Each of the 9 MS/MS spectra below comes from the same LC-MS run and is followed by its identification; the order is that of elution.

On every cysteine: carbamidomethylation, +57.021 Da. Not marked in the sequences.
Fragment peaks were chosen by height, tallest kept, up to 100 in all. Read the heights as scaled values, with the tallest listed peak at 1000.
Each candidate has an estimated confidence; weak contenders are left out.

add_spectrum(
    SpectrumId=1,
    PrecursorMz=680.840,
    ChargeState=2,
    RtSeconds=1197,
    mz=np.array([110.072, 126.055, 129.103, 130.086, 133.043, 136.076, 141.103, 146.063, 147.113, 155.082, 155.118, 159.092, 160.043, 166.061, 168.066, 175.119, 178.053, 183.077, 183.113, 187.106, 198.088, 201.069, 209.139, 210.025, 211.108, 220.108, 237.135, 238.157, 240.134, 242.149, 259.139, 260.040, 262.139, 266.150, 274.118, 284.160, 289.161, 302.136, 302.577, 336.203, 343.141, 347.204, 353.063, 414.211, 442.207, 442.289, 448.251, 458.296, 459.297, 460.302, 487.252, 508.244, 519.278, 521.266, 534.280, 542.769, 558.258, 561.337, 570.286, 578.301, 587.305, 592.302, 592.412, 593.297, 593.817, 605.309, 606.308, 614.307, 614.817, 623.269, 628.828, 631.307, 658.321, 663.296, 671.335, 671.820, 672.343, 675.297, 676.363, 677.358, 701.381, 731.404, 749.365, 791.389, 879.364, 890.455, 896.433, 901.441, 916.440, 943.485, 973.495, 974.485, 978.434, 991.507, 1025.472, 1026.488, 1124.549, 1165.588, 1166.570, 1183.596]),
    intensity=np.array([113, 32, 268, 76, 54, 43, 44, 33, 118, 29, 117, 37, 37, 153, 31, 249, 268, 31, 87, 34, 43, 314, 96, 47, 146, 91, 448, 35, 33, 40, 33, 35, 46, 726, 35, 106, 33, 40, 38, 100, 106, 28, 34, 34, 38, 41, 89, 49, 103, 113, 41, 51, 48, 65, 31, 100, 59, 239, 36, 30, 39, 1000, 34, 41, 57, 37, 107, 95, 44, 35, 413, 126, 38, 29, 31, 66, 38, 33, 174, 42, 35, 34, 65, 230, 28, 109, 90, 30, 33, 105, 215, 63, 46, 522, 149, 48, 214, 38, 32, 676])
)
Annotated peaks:
| m/z | ion |
|---|---|
| 237.14 | b2 |
| 129.10 | y1-H2O |
| 1124.55 | y9 |
| 1025.47 | y8 |
| 631.31 | y10++ |
| 147.11 | y1 |
| 110.07 | imm H |
| 336.20 | b3 |
| 209.14 | a2 |
| 896.43 | y7 |
| 130.09 | y1-NH3 |
| 749.37 | y6 |
| 519.28 | y4 |
| 262.14 | y2 |
Assignment: VHVEFTEKEDK
ID confidence: 99%
Intensity explained: 18%; Bond coverage: 8 of 10

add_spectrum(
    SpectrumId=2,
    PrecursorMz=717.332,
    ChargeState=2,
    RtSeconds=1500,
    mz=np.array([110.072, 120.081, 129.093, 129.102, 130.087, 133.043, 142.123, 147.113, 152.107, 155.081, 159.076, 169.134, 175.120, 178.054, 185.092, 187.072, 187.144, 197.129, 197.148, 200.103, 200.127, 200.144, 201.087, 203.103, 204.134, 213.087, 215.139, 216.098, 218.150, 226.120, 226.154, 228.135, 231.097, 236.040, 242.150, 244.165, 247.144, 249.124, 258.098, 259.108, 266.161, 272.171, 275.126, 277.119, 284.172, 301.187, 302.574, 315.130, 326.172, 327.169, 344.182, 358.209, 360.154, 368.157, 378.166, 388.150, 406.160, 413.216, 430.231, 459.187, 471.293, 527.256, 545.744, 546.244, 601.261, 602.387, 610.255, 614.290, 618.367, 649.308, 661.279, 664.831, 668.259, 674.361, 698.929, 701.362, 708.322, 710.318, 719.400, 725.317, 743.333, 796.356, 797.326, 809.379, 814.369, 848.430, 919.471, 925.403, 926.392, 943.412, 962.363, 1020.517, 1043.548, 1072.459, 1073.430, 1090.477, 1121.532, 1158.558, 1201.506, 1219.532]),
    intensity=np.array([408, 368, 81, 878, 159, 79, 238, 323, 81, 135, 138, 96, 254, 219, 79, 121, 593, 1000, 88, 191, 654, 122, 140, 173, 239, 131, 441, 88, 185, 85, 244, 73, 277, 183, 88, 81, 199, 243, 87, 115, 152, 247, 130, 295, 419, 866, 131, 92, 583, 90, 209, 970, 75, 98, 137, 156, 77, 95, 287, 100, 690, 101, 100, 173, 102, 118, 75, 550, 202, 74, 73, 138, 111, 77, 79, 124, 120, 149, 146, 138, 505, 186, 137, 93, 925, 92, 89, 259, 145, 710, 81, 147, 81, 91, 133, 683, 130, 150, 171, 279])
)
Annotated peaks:
| m/z | ion |
|---|---|
| 197.13 | b2-H2O |
| 814.37 | y7 |
| 129.10 | y1-H2O |
| 943.41 | y8 |
| 1090.48 | y9 |
| 187.14 | a2 |
| 326.17 | b3-H2O |
| 614.29 | y5 |
| 743.33 | y6 |
| 215.14 | b2 |
| 284.17 | y2 |
| 110.07 | imm H |
| 120.08 | imm F |
| 147.11 | y1 |
| 277.12 | int EF |
| 1219.53 | y10 |
| 231.10 | int TE |
| 925.40 | y8-H2O |
| 249.12 | int EF-CO |
| 344.18 | b3 |
| 796.36 | y7-H2O |
| 203.10 | int TE-CO |
| 1201.51 | y10-H2O |
| 130.09 | y1-NH3 |
| 388.15 | int EFE-H2O |
| 266.16 | y2-H2O |
| 926.39 | y8-NH3 |
| 201.09 | int EA |
| 725.32 | y6-H2O |
| 378.17 | int TEF |
| 213.09 | int TE-H2O |
| 708.32 | p-H2O++ |
| 259.11 | int EF-H2O |
| 601.26 | y10-H2O++ |
| 527.26 | y4 |
| 545.74 | y9++ |
| 413.22 | y3 |
| 406.16 | int EFE |
| 360.15 | int TEF-H2O |
Assignment: LTEFEAESNEHK
ID confidence: 99%
Intensity explained: 54%; Bond coverage: 10 of 11

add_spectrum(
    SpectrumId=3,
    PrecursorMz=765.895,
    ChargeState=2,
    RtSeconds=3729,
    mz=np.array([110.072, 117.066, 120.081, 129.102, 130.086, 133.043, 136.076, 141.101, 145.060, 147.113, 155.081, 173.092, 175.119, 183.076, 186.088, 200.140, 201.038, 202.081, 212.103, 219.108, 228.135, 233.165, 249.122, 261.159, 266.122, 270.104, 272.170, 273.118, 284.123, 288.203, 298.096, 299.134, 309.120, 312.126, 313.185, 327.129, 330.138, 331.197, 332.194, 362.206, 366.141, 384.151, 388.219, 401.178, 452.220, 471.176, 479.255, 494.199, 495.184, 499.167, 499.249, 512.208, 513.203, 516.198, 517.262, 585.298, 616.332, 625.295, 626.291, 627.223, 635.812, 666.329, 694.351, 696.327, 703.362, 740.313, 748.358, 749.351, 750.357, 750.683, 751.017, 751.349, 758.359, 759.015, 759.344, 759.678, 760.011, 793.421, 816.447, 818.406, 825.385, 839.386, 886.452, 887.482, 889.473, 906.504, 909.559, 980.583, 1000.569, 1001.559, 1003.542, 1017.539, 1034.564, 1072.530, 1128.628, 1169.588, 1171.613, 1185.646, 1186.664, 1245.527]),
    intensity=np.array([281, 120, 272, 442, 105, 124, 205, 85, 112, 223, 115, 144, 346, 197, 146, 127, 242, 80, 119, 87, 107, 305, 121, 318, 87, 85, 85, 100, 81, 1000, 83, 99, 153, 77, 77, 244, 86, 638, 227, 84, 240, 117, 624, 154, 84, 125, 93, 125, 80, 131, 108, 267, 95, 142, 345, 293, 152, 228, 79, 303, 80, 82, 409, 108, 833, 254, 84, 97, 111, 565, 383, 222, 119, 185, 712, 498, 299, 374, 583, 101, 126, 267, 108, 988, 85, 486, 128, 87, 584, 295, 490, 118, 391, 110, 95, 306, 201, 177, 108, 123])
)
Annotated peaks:
| m/z | ion |
|---|---|
| 887.48 | y9 |
| 703.36 | y7 |
| 331.20 | y3 |
| 388.22 | y4 |
| 1000.57 | y10 |
| 816.45 | y8 |
| 129.10 | y1-H2O |
| 517.26 | y5 |
| 512.21 | b6-H2O |
| 327.13 | b4-H2O |
| 625.30 | b7-H2O |
| 147.11 | y1 |
| 183.08 | b2-H2O |
| 1185.65 | y12 |
| 616.33 | y6 |
| 173.09 | a2 |
| 384.15 | b5-H2O |
| 696.33 | b8-H2O |
| 499.25 | y5-H2O |
| 130.09 | y1-NH3 |
| 273.12 | int SGQ |
| 1128.63 | y11 |
| 330.14 | int GSGQ |
| 284.12 | int EGP |
| 313.19 | y3-H2O |
Assignment: EAGSGQLAISVEGPSK as its M+1 isotope
ID confidence: 90%
Intensity explained: 33%; Bond coverage: 11 of 15
Likely interfering peptide: SNCHQLVGSFDIR, charge 2, m/z 766.87; its peaks: y1 175.12, b2 202.08, y2 288.20, y6 694.35, b6 740.31, y7 793.42, b7 839.39, y8 906.50, y9 1034.56, b11 1245.53

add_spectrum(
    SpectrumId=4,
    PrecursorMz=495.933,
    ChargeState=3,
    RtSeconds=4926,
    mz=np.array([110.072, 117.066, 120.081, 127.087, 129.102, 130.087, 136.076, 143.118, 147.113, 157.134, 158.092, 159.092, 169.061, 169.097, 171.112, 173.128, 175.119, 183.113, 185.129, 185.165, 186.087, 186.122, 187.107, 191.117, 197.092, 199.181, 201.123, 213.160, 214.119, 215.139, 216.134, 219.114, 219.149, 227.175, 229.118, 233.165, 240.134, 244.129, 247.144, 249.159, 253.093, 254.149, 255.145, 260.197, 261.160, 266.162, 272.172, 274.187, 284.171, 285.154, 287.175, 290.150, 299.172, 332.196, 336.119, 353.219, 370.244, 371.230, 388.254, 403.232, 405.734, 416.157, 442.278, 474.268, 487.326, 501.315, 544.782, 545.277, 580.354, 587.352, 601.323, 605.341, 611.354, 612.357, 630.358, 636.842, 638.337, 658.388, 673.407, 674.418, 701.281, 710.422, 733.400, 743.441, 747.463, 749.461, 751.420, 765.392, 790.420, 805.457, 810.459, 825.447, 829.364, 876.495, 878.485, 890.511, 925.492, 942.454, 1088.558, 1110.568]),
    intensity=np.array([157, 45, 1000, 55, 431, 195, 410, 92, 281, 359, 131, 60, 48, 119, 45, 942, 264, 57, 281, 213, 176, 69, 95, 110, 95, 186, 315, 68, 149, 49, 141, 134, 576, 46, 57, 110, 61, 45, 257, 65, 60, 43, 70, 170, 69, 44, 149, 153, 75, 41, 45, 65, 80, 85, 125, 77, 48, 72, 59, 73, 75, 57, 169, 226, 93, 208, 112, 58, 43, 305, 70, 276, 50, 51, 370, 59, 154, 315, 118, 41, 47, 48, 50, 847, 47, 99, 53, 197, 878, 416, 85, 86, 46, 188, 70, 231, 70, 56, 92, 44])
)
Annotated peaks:
| m/z | ion |
|---|---|
| 129.10 | y1-H2O |
| 136.08 | imm Y |
| 147.11 | y1 |
| 130.09 | y1-NH3 |
| 260.20 | y2 |
| 110.07 | imm H |
| 214.12 | b2 |
| 673.41 | y5 |
| 544.78 | y8++ |
| 197.09 | b2-NH3 |
| 487.33 | y4 |
| 1088.56 | y8 |
| 810.46 | y6 |
| 405.73 | y6++ |
| 371.23 | y3-NH3 |
| 925.49 | y7 |
| 601.32 | y9++ |
| 186.12 | a2 |
| 159.09 | imm W |
| 636.84 | y10++ |
| 388.25 | y3 |
| 370.24 | y3-H2O |
| 285.15 | b3 |
Assignment: VNALYDHWVQLK
ID confidence: 99%
Intensity explained: 19%; Bond coverage: 10 of 11
Likely interfering peptide: IAFALAEVR, charge 2, m/z 495.29; its peaks: y1 175.12, b2 185.13, y2 274.19, b3 332.20, b4 403.23, y4 474.27, b6 587.35, y6 658.39, y7 805.46, y8 876.50

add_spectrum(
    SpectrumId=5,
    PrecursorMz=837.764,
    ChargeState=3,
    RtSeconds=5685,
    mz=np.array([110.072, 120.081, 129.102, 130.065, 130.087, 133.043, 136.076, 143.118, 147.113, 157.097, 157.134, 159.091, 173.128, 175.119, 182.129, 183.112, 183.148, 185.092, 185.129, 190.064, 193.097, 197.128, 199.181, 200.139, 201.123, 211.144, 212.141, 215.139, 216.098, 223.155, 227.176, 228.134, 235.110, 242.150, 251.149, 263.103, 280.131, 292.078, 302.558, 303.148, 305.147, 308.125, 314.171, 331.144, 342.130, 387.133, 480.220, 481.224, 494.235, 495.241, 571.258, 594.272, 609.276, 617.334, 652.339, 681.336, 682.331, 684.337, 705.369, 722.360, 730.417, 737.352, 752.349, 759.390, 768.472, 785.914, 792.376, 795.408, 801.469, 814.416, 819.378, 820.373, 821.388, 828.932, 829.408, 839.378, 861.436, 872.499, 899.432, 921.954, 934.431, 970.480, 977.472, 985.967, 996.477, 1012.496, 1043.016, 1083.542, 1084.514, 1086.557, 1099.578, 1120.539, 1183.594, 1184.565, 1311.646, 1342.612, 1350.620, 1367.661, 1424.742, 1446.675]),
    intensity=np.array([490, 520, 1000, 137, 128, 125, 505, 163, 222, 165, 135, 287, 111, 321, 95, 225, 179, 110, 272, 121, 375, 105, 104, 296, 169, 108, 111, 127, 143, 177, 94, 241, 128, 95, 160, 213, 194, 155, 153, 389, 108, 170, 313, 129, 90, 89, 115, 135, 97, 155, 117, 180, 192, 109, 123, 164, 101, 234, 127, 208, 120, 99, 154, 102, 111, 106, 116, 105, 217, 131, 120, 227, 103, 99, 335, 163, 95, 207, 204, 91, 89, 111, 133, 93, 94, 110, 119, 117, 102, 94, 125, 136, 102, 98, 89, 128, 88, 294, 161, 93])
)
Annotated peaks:
| m/z | ion |
|---|---|
| 129.10 | y1-H2O |
| 314.17 | b3 |
| 185.13 | b2 |
| 147.11 | y1 |
| 801.47 | y7 |
| 872.50 | y8 |
| 157.13 | a2 |
| 977.47 | y19-NH3++ |
| 814.42 | y16++ |
| 130.09 | y1-NH3 |
| 1099.58 | y21++ |
| 652.34 | b6-NH3 |
| 730.42 | y6 |
| 1043.02 | y20++ |
| 617.33 | y5 |
| 785.91 | y15++ |
| 921.95 | y18++ |
Assignment: IAEINQNTGDGDLANLAALEANRK
ID confidence: 90%
Intensity explained: 21%; Bond coverage: 11 of 23

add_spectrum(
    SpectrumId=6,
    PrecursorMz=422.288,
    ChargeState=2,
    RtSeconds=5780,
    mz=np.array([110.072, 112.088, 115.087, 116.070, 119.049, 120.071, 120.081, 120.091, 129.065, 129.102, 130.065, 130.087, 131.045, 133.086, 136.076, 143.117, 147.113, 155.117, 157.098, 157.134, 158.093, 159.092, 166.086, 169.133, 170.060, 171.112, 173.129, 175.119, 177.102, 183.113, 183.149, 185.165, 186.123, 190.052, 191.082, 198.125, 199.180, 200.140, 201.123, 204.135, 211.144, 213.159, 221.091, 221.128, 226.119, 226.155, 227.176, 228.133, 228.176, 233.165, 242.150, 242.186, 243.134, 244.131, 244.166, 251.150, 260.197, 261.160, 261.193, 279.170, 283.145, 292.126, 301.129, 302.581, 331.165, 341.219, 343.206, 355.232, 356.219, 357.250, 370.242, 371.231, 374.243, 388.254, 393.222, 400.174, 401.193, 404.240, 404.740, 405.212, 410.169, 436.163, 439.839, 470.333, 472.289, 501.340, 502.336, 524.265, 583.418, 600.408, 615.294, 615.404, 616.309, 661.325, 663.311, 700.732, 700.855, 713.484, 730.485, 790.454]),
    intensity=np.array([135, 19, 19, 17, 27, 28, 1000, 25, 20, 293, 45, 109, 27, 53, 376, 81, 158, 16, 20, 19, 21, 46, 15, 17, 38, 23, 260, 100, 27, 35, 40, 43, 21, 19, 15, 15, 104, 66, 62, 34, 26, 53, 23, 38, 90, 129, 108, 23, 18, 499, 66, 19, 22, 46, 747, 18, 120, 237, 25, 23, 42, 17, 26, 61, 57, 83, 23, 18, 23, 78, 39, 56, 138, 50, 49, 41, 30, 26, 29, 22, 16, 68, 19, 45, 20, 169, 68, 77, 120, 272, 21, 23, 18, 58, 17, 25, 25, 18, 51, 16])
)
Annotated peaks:
| m/z | ion |
|---|---|
| 120.08 | imm F |
| 244.17 | y2 |
| 233.17 | a2 |
| 129.10 | y1-H2O |
| 600.41 | b5 |
| 261.16 | b2 |
| 147.11 | y1 |
| 374.24 | b3 |
| 226.16 | y2-H2O |
| 583.42 | y5 |
| 130.09 | y1-NH3 |
| 227.18 | int IL |
| 199.18 | int IL-CO |
| 357.25 | y3 |
| 730.49 | y6 |
| 470.33 | y4 |
| 183.15 | int IP-CO |
| 211.14 | int IP |
Assignment: LFILIPK
ID confidence: 99%
Intensity explained: 53%; Bond coverage: 6 of 6

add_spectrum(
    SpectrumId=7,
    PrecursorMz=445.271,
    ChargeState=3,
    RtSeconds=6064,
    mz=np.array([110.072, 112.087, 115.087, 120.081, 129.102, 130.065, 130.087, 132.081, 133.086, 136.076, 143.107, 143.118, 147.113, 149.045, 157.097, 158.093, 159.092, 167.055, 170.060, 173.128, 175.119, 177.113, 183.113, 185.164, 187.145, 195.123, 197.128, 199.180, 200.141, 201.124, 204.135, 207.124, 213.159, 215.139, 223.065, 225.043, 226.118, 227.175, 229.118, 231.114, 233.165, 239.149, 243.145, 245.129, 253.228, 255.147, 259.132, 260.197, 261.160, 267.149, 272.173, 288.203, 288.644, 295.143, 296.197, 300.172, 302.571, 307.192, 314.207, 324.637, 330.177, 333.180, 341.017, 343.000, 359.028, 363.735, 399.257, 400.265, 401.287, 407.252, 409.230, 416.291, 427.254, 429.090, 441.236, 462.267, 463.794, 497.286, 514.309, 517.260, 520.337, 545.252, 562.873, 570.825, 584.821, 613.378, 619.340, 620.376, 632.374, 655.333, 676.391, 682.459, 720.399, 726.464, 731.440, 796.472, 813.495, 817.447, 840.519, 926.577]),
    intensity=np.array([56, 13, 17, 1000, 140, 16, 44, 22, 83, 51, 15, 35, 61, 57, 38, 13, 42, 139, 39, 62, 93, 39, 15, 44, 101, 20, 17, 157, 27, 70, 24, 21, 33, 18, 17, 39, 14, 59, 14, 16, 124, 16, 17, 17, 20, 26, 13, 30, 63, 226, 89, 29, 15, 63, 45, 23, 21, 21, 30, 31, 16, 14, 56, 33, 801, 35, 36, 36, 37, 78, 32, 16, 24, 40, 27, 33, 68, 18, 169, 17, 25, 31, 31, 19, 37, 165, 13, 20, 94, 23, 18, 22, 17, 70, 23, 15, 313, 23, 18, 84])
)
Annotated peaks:
| m/z | ion |
|---|---|
| 120.08 | imm F |
| 813.50 | y7 |
| 267.15 | a2 |
| 514.31 | y4 |
| 613.38 | y5 |
| 199.18 | int LL-CO |
| 233.17 | int FL-CO |
| 175.12 | y1 |
| 272.17 | y2 |
| 926.58 | y8 |
| 407.25 | y7++ |
| 201.12 | int LS |
| 726.46 | y6 |
| 463.79 | y8++ |
| 295.14 | b2 |
| 261.16 | int FL |
| 173.13 | int LS-CO |
| 227.18 | int LL |
| 296.20 | int LLS-H2O |
| 185.16 | int LV-CO |
| 400.27 | y3 |
| 363.74 | y6++ |
| 213.16 | int LV |
| 314.21 | int LLS |
| 255.15 | y2-NH3 |
| 520.34 | y9++ |
| 307.19 | y5++ |
| 497.29 | y4-NH3 |
| 243.15 | int NK |
| 183.11 | int LS-H2O |
| 796.47 | y7-NH3 |
| 158.09 | y1-NH3 |
| 112.09 | imm R-NH3 |
Assignment: FFLLSLVNKPR
ID confidence: 99%
Intensity explained: 53%; Bond coverage: 9 of 10

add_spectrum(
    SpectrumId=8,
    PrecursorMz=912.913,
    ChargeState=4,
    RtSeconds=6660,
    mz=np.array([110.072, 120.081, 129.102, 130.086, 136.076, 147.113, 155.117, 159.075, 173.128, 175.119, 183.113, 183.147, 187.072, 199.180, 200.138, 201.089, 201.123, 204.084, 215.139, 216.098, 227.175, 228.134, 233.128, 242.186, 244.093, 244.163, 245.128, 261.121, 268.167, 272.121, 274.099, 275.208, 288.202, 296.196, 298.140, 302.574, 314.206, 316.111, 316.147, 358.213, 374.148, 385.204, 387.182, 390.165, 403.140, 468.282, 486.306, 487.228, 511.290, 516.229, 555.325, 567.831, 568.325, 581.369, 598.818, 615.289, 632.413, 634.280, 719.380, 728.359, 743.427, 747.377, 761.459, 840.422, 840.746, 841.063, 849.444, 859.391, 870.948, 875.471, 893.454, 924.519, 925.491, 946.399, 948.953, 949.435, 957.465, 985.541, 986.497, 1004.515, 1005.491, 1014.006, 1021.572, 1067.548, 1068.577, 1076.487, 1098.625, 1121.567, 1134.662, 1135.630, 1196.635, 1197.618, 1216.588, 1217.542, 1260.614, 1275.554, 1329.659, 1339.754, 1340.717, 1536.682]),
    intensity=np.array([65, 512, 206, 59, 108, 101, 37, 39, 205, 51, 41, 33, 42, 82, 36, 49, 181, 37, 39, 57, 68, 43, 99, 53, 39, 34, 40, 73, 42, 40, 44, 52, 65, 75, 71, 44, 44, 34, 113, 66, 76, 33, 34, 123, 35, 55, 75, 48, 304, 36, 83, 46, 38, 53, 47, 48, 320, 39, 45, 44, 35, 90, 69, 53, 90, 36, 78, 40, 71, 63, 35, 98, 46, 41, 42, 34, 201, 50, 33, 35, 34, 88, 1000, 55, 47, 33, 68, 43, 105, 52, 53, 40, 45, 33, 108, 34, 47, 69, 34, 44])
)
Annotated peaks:
| m/z | ion |
|---|---|
| 1021.57 | y8 |
| 120.08 | imm F |
| 632.41 | y5 |
| 511.29 | y8++ |
| 129.10 | y1-H2O |
| 173.13 | a2 |
| 201.12 | b2 |
| 390.17 | int PYE |
| 316.15 | b3 |
| 136.08 | imm Y |
| 1134.66 | y9 |
| 147.11 | y1 |
| 233.13 | int PY-CO |
| 924.52 | y7 |
| 486.31 | int PFLK |
| 261.12 | int PY |
| 298.14 | b3-H2O |
| 761.46 | y6 |
| 358.21 | int FIP |
| 130.09 | y1-NH3 |
| 216.10 | int DQ-CO |
| 242.19 | int LK |
| 275.21 | y2 |
| 201.09 | int AE |
| 567.83 | y9++ |
| 187.07 | int DA |
| 946.40 | b9 |
| 183.11 | b2-H2O |
| 245.13 | int PF |
| 159.08 | int DA-CO |
| 244.09 | int DQ |
| 516.23 | b5 |
Assignment: LSDAETDDVLKDCMDQEDDDGFIPYEPFLKK
ID confidence: 90%
Intensity explained: 55%; Bond coverage: 11 of 30

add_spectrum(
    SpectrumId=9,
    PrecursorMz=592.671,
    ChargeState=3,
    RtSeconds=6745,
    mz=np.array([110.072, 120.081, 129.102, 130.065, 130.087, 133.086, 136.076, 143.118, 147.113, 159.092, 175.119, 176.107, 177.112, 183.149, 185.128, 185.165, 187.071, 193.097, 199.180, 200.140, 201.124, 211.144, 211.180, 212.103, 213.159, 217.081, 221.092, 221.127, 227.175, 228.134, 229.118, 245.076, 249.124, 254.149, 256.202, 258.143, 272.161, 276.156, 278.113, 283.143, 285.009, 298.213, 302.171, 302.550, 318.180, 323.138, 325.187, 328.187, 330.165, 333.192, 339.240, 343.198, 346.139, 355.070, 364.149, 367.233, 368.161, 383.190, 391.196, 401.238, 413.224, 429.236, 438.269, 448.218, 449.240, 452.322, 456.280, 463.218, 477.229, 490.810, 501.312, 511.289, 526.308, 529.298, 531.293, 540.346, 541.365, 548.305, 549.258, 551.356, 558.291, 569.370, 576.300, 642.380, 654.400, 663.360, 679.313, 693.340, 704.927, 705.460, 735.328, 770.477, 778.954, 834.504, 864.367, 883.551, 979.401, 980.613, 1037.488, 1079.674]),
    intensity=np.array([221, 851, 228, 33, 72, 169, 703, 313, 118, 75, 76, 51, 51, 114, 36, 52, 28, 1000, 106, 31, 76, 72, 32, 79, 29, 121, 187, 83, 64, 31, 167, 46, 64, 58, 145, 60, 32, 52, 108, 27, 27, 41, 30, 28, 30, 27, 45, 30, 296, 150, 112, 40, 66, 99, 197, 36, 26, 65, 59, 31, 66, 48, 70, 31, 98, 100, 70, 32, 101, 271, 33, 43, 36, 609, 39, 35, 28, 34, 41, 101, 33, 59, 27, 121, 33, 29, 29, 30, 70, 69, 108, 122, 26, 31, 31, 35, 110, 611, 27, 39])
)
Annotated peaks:
| m/z | ion |
|---|---|
| 193.10 | a2 |
| 120.08 | imm F |
| 136.08 | imm Y |
| 980.61 | y9 |
| 529.30 | y5 |
| 330.17 | int TDL |
| 490.81 | y9++ |
| 129.10 | y1-H2O |
| 364.15 | int FTD |
| 221.09 | b2 |
| 229.12 | int DL |
| 770.48 | y7 |
| 217.08 | int TD |
| 642.38 | y6 |
| 147.11 | y1 |
| 183.15 | int PI-CO |
| 339.24 | int PIK |
| 452.32 | int PIKI |
| 221.13 | int FT-CO |
| 201.12 | int DL-CO |
| 211.14 | int PI |
| 130.09 | y1-NH3 |
| 704.93 | y13++ |
| 346.14 | int FTD-H2O |
| 383.19 | int PGVE |
| 249.12 | int FT |
| 258.14 | y2-H2O |
| 254.15 | int PGV |
| 185.17 | int LV-CO |
| 276.16 | y2 |
| 429.24 | int TDLV |
| 511.29 | y5-H2O |
| 1079.67 | y10 |
| 367.23 | int IPGV |
| 883.55 | y8 |
| 540.35 | y10++ |
| 654.40 | y12++ |
| 328.19 | int DLV |
| 213.16 | int LV |
| 679.31 | b6-H2O |
| 368.16 | b3 |
Assignment: GYFTDLVPIKIPGVEK
ID confidence: 99%
Intensity explained: 66%; Bond coverage: 11 of 15

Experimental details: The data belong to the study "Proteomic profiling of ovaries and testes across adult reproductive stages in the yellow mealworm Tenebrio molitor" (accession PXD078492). The sample under study is from Tenebrio molitor. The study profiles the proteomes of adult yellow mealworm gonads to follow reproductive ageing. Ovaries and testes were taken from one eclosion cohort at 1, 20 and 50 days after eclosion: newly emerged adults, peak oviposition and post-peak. Conditions of this sample: material: ovary; time: 1 days post-eclosion. The protein sample was treated with trypsin for digestion. Run on Q Exactive HF, fragmented with HCD.